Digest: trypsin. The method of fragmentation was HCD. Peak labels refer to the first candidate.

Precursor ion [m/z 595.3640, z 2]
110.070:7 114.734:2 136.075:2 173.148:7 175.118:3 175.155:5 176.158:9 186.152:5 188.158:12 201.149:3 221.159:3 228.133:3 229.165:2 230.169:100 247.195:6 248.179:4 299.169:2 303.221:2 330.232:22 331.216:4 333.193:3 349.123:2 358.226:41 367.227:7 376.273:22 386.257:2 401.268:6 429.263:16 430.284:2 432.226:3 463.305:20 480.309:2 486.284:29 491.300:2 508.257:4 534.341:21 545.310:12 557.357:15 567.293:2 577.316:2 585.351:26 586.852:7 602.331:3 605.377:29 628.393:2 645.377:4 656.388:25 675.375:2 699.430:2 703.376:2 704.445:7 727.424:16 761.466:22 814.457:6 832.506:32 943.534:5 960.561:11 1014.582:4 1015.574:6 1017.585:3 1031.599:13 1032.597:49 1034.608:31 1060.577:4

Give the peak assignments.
{"y1+ +K[+229.1629]": 376.27, "y2+ +S": 463.31, "y3+ +A": 534.34, "y4+ +A": 605.38, "y5+ +V": 704.45, "y6+ +G": 761.47, "y7+ +A": 832.51, "b1+ +[+229.1629]-Q": 358.23, "b2+ +A": 429.26, "b3+ +G": 486.28, "b4+ +V": 585.35, "b5+ +A": 656.39, "b6+ +A": 727.42, "b7+ +S": 814.46, "a1+": 330.23, "a2+": 401.27, "a4+": 557.36, "a5+": 628.39, "a6+": 699.43, "p-NH3++": 586.85, "int. AGV": 228.13, "int. AGVA": 299.17, "whole tag": 230.17}

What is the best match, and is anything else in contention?
[+229.1629]-QAGVAASK[+229.1629] 0.99

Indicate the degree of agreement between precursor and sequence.
The theoretical m/z is 595.3689, which gives an error of -8.2 ppm.